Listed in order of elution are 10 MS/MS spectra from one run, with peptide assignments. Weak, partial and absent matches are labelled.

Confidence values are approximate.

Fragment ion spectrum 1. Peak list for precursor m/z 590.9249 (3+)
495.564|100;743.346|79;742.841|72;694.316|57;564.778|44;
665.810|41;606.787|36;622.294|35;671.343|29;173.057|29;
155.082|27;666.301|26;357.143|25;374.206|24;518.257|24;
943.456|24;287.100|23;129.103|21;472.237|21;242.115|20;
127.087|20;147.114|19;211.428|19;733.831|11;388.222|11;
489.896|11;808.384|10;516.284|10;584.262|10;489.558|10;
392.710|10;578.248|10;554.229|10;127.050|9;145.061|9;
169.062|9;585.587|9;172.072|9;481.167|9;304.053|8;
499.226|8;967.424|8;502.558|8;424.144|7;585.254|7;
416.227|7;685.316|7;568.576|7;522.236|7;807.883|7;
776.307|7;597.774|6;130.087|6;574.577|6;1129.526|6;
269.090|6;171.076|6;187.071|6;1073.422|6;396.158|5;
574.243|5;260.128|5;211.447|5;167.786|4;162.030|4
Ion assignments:
- 147.114: y1 +K
- 374.206: y4 +P(+15.99)GG
- 518.257: y6 +GS
- 943.456: y10
- 472.237: y10^2
- 564.778: y12^2 +GQ
- 622.294: y13^2 +D
- 665.810: y14^2 +S
- 694.316: y15^2 +G
- 742.841: y16^2 +P
- 495.564: y16^3
- 173.057: b2 +DG
- 287.100: b3 +N
- 129.103: y1-H2O
- 130.087: y1-NH3
- 685.316: y15-H2O^2
- 733.831: y16-H2O^2
- 269.090: b3-H2O
- 424.144: b5-NH3
- 145.061: a2
- 585.254: p-NH3^3
- 127.087: internal-PG-CO
- 155.082: internal-PG
- 171.076: internal-P(+15.99)G
- 172.072: internal-GN
- 242.115: internal-PGS
- 357.143: internal-PGSD
- 585.587: p-NH3^3+i
- 743.346: y16^2+i
Candidate peptides:
* DGNPGSDGQPGRDGSP(+15.99)GGK, 0.70

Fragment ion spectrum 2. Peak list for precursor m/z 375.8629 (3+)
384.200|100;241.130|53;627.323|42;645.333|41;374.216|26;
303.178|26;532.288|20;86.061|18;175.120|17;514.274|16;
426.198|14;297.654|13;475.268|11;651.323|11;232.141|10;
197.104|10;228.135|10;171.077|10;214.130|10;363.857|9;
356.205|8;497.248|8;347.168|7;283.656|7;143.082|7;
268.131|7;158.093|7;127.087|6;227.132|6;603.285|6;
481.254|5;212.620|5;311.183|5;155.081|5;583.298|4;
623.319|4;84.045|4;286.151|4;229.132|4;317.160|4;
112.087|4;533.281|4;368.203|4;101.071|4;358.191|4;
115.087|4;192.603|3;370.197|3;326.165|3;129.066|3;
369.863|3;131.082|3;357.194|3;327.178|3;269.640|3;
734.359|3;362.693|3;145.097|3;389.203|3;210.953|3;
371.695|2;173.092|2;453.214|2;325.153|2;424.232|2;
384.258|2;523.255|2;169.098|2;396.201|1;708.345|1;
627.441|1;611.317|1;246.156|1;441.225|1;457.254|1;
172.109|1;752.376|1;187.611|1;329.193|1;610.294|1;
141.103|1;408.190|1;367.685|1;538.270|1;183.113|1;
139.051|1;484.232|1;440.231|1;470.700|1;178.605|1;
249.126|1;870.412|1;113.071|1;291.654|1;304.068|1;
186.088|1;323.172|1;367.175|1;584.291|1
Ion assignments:
- 175.120: y1 +R
- 246.156: y2 +A
- 303.178: y3 +G
- 374.216: y4 +A
- 187.611: y4^2
- 475.268: y5 +T
- 532.288: y6 +G
- 645.333: y7 +P(+15.99)
- 323.172: y7^2
- 371.695: y8^2 +P
- 214.130: b2 +GR
- 327.178: b3 +P(+15.99)
- 384.200: b4 +G
- 192.603: b4^2
- 481.254: b5 +P
- 241.130: b5^2
- 297.654: b6^2 +P(+15.99)
- 651.323: b7 +G
- 326.165: b7^2
- 752.376: b8 +T
- 158.093: y1-NH3
- 229.132: y2-NH3
- 286.151: y3-NH3
- 356.205: y4-H2O
- 457.254: y5-H2O
- 514.274: y6-H2O
- 627.323: y7-H2O
- 362.693: y8-H2O^2
- 197.104: b2-NH3
- 367.175: b4-NH3
- 317.160: b7-H2O^2
- 734.359: b8-H2O
- 367.685: b8-H2O^2
- 369.863: p-H2O^3
- 101.071: internal-AG-CO
- 127.087: internal-GP-CO
- 129.066: internal-AG
- 143.082: internal-P(+15.99)G-CO
- 145.097: internal-TA-CO
- 155.081: internal-GP
- 171.077: internal-P(+15.99)G
- 173.092: internal-TA
- 268.131: internal-P(+15.99)GP
- 325.153: internal-GPP(+15.99)G
- 424.232: internal-RP(+15.99)GP
- 112.087: imm(R-NH3)
- 370.197: p-H2O^3+i
Candidate peptides:
* GRP(+15.99)GPP(+15.99)GTAGAR, 0.75

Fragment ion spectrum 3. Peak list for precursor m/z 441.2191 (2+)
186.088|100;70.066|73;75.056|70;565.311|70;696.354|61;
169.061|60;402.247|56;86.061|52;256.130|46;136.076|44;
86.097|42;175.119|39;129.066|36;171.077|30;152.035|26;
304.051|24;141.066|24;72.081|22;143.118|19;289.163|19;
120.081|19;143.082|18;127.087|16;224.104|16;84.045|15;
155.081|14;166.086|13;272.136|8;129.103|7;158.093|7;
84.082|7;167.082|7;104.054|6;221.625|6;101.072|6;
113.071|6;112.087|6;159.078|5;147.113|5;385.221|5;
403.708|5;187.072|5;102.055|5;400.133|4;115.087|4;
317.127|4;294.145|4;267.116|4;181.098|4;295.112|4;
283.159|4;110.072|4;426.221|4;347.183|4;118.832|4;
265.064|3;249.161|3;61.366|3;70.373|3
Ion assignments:
- 175.119: y1 +R
- 289.163: y2 +N
- 402.247: y3 +L
- 565.311: y4 +Y
- 283.159: y4^2
- 696.354: y5 +M
- 186.088: b2 +GQ
- 317.127: b3 +M
- 272.136: y2-NH3
- 385.221: y3-NH3
- 169.061: b2-NH3
- 158.093: a2
- 267.116: internal-MY-CO
- 295.112: internal-MY
- 84.045: imm(Q-NH3)
- 86.097: imm(L/I)
- 101.072: imm(Q)
- 104.054: imm(M)
- 112.087: imm(R-NH3)
- 136.076: imm(Y)
Candidate peptides:
* GQMYLNR, 0.98
Calculated mass: 880.4225 Da
Error: +1.3 ppm
Cleavages seen: 5 of 6
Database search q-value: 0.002

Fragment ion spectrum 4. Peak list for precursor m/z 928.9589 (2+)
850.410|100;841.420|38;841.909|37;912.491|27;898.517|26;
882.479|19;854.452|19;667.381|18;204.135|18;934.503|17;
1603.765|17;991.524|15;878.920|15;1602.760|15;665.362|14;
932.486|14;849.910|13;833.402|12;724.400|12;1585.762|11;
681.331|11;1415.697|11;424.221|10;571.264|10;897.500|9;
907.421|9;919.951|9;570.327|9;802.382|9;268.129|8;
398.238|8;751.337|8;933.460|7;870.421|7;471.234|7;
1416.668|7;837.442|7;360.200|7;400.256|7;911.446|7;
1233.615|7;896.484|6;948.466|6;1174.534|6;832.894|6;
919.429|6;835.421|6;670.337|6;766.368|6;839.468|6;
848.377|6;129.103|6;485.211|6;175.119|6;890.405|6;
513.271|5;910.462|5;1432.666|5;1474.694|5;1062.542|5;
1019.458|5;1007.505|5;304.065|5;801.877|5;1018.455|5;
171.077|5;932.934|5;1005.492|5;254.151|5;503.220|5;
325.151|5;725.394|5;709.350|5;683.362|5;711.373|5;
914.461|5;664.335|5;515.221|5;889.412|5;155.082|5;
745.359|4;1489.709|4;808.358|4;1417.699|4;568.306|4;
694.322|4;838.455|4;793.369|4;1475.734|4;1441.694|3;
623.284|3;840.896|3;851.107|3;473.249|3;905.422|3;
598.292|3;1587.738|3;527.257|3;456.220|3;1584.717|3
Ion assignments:
- 204.135: y2 +GK
- 400.256: y4 +PV
- 570.327: y6 +P(+15.99)G
- 667.381: y7 +P
- 724.400: y8 +G
- 837.442: y9 +P(+15.99)
- 934.503: y10 +P
- 991.524: y11 +G
- 1062.542: y12 +A
- 1233.615: y14 +GN
- 1603.765: y18
- 802.382: y18^2
- 254.151: b3 +VGP
- 424.221: b5 +P(+15.99)G
- 681.331: b8 +P(+15.99)SG
- 1415.697: y16-H2O
- 1416.668: y16-NH3
- 1585.762: y18-H2O
- 793.369: y18-H2O^2
- 841.909: y19-H2O^2
- 870.421: y20-H2O^2
- 848.377: b10-H2O
- 905.422: b11-H2O
- 129.103: a2
- 919.951: p-H2O^2
- 268.129: internal-GPP(+15.99)
- 325.151: internal-GPP(+15.99)G
Candidate peptides:
* VGPP(+15.99)GP(+15.99)SGNAGPP(+15.99)GPP(+15.99)GPVGK, 0.75

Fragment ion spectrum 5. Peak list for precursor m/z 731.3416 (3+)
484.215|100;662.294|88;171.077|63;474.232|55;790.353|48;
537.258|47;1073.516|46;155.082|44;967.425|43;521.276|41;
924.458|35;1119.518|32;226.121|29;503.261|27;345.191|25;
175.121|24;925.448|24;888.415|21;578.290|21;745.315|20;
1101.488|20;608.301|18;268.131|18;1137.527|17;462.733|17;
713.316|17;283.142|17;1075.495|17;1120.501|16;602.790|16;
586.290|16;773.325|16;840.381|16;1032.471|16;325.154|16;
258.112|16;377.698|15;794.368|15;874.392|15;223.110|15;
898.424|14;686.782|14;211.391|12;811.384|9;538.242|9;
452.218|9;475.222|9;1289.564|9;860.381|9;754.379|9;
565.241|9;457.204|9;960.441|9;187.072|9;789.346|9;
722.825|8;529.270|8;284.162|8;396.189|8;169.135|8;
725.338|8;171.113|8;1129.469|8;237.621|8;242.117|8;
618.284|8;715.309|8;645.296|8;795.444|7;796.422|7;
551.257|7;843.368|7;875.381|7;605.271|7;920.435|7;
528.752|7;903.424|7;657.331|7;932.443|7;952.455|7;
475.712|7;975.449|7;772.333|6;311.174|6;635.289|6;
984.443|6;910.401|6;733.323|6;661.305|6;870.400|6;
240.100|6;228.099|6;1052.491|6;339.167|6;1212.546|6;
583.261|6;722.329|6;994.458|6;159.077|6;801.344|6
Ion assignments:
- 175.121: y1 +R
- 474.232: y4 +P(+15.99)GE
- 237.621: y4^2
- 605.271: y5 +M
- 662.294: y6 +G
- 790.353: y7 +Q
- 903.424: y8 +L
- 452.218: y8^2
- 960.441: y9 +G
- 1073.516: y10 +P(+15.99)
- 537.258: y10^2
- 155.082: b2 +GP
- 226.121: b3 +A
- 283.142: b4 +G
- 888.415: b11
- 975.449: b12 +S
- 1032.471: b13 +G
- 1119.518: b14 +S
- 1289.564: b16 +P(+15.99)G
- 457.204: y4-NH3
- 772.333: y7-H2O
- 773.325: y7-NH3
- 528.752: y10-NH3^2
- 475.222: b6-H2O
- 870.400: b11-H2O
- 1101.488: b14-H2O
- 725.338: p-H2O^3
- 268.131: internal-GPP(+15.99)
- 284.162: internal-P(+15.99)GL
- 339.167: internal-AGPP(+15.99)
Candidate peptides:
* GPAGPP(+15.99)GPP(+15.99)GASGSP(+15.99)GLQGMP(+15.99)GER, 0.40
* GPAGP(+15.99)PGPP(+15.99)GASGSP(+15.99)GLQGMP(+15.99)GER, 0.15
* GPAGP(+15.99)P(+15.99)GPPGASGSP(+15.99)GLQGMP(+15.99)GER, 0.10

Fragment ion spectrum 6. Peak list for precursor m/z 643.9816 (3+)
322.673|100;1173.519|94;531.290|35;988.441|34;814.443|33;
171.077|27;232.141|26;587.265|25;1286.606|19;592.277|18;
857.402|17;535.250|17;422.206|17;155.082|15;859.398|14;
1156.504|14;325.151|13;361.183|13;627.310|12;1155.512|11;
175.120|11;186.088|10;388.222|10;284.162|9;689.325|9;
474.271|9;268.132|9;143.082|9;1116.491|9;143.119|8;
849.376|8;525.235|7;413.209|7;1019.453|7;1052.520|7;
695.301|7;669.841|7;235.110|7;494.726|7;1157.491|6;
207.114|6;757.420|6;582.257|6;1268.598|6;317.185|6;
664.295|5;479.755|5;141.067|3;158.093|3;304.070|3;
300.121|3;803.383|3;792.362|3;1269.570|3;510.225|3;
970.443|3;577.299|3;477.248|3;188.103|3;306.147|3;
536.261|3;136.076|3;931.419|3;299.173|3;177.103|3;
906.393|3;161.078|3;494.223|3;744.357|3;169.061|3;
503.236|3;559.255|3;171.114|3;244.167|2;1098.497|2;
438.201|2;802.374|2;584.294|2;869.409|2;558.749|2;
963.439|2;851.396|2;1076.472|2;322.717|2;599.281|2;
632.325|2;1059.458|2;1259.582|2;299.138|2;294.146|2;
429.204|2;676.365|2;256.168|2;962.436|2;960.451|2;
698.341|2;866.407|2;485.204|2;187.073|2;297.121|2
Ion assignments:
- 175.120: y1 +R
- 232.141: y2 +G
- 361.183: y3 +E
- 474.271: y4 +I
- 531.290: y5 +G
- 322.673: y6^2 +P(+15.99)
- 757.420: y7 +L
- 814.443: y8 +G
- 669.841: y13^2
- 698.341: y14^2 +G
- 155.082: b2 +GP
- 268.132: b3 +P(+15.99)
- 325.151: b4 +G
- 422.206: b5 +P
- 535.250: b6 +P(+15.99)
- 592.277: b7 +G
- 689.325: b8 +P
- 802.374: b9 +P(+15.99)
- 859.398: b10 +G
- 988.441: b11 +E
- 1116.491: b12 +Q
- 1173.519: b13 +G
- 1286.606: b14 +L
- 158.093: y1-NH3
- 627.310: y6-NH3
- 1098.497: b12-H2O
- 1155.512: b13-H2O
- 1156.504: b13-NH3
- 1268.598: b14-H2O
- 1269.570: b14-NH3
- 960.451: a11
- 143.082: internal-P(+15.99)G-CO
- 143.119: internal-GL-CO
- 169.061: internal-GE-H2O
- 171.077: internal-P(+15.99)G
- 171.114: internal-GL
- 186.088: internal-QG
- 187.073: internal-GE
- 284.162: internal-GLP(+15.99)
- 299.173: internal-QGL
- 300.121: internal-P(+15.99)GE
- 438.201: internal-P(+15.99)GPP(+15.99)G
- 485.204: internal-P(+15.99)GEQG
- 525.235: internal-PP(+15.99)GEQ
- 582.257: internal-PP(+15.99)GEQG
Candidate peptides:
* GPP(+15.99)GPP(+15.99)GPP(+15.99)GEQGLP(+15.99)GIEGR, 0.60
* GPP(+15.99)GP(+15.99)PGPP(+15.99)GEQGLP(+15.99)GIEGR, 0.05

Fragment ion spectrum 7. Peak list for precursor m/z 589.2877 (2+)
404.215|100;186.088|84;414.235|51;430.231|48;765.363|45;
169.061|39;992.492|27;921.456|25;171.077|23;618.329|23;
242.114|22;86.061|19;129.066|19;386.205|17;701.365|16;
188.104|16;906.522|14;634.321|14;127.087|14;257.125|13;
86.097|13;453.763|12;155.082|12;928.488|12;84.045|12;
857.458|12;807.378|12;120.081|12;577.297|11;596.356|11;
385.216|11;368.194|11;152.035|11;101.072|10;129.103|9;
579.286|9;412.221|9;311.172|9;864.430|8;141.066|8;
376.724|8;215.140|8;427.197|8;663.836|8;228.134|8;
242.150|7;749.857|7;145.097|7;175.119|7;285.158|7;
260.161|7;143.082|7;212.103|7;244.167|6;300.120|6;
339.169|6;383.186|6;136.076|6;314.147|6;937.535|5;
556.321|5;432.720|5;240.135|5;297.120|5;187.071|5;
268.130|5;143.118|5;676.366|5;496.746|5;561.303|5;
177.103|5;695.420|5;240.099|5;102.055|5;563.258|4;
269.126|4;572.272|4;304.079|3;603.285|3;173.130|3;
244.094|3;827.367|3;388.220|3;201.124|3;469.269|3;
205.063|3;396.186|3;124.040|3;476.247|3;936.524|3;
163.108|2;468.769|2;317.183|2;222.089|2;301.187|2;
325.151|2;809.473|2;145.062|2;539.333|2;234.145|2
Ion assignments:
- 260.161: y2 +P(+15.99)K
- 317.183: y3 +G
- 430.231: y4 +P(+15.99)
- 577.297: y5 +F
- 634.321: y6 +G
- 765.363: y7 +M
- 383.186: y7^2
- 864.430: y8 +V
- 432.720: y8^2
- 921.456: y9 +G
- 992.492: y10 +A
- 496.746: y10^2
- 186.088: b2 +GQ
- 257.125: b3 +A
- 314.147: b4 +G
- 129.103: y1-H2O
- 242.150: y2-H2O
- 412.221: y4-H2O
- 169.061: b2-NH3
- 240.099: b3-NH3
- 297.120: b4-NH3
- 396.186: b5-NH3
- 228.134: internal-AGV
- 84.045: imm(Q-NH3)
- 101.072: imm(Q)
- 120.081: imm(F)
Candidate peptides:
* GQAGVMGFP(+15.99)GP(+15.99)K, 0.70

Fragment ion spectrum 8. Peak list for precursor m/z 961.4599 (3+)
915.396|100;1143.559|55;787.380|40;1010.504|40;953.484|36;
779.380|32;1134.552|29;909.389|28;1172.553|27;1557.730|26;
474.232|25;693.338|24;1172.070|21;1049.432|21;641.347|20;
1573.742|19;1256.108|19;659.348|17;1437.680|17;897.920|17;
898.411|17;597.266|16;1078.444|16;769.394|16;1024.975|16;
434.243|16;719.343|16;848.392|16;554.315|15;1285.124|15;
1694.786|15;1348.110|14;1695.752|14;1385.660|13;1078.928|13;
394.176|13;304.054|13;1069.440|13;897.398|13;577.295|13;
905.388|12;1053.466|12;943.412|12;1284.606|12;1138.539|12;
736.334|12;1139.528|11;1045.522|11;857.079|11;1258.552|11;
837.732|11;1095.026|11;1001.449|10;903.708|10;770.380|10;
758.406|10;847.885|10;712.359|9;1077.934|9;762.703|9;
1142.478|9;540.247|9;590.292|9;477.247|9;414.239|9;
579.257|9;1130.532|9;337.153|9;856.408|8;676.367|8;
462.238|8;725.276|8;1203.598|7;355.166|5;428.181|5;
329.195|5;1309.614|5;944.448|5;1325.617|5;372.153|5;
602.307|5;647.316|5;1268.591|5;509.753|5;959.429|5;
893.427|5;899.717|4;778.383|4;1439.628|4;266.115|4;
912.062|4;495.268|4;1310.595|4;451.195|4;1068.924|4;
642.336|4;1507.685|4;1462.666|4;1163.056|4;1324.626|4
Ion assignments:
- 474.232: y4
- 659.348: y6 +GK
- 758.406: y7 +V
- 1045.522: y10 +TGE
- 1203.598: y12 +GT
- 602.307: y12^2
- 1573.742: y16
- 787.380: y16^2
- 1095.026: y22^2
- 1143.559: y23^2 +P
- 1172.070: y24^2 +G
- 1256.108: y26^2 +PA
- 1284.606: y27^2 +G
- 372.153: b4
- 540.247: b6 +PA
- 597.266: b7 +G
- 1139.528: b12
- 1309.614: b14 +GL
- 641.347: y6-H2O
- 1385.660: y14-H2O
- 693.338: y14-H2O^2
- 778.383: y16-H2O^2
- 1134.552: y23-H2O^2
- 1163.056: y24-H2O^2
- 451.195: b5-H2O
- 579.257: b7-H2O
- 1462.666: b16-NH3
- 414.239: internal-EVGK
- 428.181: internal-P(+15.99)GP(+15.99)SG
Candidate peptides:
* GEQGPAGPP(+15.99)GFQGLP(+15.99)GP(+15.99)SGTTGEVGKP(+15.99)GER, 0.30

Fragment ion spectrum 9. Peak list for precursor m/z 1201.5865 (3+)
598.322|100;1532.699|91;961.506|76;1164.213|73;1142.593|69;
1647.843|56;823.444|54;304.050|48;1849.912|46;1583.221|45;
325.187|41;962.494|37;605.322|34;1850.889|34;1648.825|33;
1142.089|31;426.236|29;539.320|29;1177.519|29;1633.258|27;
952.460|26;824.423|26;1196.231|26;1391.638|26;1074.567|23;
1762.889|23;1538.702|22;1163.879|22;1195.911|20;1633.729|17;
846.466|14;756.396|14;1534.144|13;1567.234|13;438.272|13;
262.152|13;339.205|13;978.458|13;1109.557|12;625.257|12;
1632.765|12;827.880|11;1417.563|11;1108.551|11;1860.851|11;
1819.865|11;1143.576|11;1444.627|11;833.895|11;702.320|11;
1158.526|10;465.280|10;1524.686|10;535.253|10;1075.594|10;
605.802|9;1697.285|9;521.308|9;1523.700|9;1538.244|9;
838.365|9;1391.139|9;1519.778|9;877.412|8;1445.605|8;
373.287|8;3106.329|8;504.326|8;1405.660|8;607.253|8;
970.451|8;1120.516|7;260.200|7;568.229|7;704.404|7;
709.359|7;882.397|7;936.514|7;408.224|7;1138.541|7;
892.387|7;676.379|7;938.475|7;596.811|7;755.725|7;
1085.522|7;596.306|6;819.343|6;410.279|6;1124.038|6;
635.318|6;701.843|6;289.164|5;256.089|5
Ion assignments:
- 262.152: y2 +SR
- 605.322: y5 +TIE
- 704.404: y6 +V
- 1519.778: y14
- 1647.843: y16 +GA
- 824.423: y16^2
- 1762.889: y17 +N(+0.98)
- 1849.912: y18 +S
- 1391.139: y26^2
- 1532.699: y29^2 +PAD
- 1583.221: y30^2 +T
- 1632.765: y31^2 +V
- 1163.879: y33^3 +PQ
- 339.205: b3 +IPQ
- 438.272: b4 +V
- 539.320: b5 +T
- 827.880: b15^2
- 877.412: b16^2 +V
- 978.458: b18^2 +SN(+0.98)
- 1523.700: y29-H2O^2
- 521.308: b5-H2O
- 410.279: a4
- 1195.911: p-NH3^3
- 325.187: internal-PQV
- 426.236: internal-PQVT
- 1164.213: y33^3+i
- 1391.638: y26^2+i
- 1633.258: y31^2+i
Candidate peptides:
* IPQVTPADSGEYVC(+57.02)HVSN(+0.98)GAGSQETSLIVTIESR, 0.85
Calculated mass: 3601.7206 Da
Error: +4.7 ppm
Cleavages seen: 13 of 33
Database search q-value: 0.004

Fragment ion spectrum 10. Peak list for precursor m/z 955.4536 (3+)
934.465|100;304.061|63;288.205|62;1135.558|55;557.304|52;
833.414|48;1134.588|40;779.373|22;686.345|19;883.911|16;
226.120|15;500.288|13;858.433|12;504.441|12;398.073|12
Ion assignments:
- 288.205: y2 +IR
- 500.288: y4 +PD
- 557.304: y5 +G
- 686.345: y6 +E
- 833.414: y7 +F
- 934.465: y8 +T
- 1134.588: y10 +TV
Candidate peptides:
* TLTYFNYDYTGDFQTVTFEGPDIR with an M+1 precursor, 0.85
* TLTYFN(+0.98)YDYTGDFQTVTFEGPDIR, 0.05
Calculated mass: 2862.3025 Da
Cleavages seen: 7 of 23
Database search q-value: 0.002

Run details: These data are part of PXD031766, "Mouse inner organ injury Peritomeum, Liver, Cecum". Sampled organism(s): Mus musculus. The study asks how internal organs heal injuries, tracing preexisting extracellular matrix labeled with NHS-biotin (EZ-LINK) on the mesothelial surface of peritoneum, liver and cecum. Twenty-four hours after injury at a site distant from the label, labeled matrix from the original patch and from the wound was pulled down and analysed by proteomics to compare organ-specific matrix composition. Sample conditions: strain: C57BL/6J; genotype: wild type; material: peritoneum; site: original labeled patch; treatment: surface matrix labeling with NHS-biotin and distant injury; time: 24 hours post injury; extract: streptavidin pulldown of biotin-labeled matrix. Protease: trypsin. Fragmentation was carried out by HCD, with Q Exactive HF as the instrument.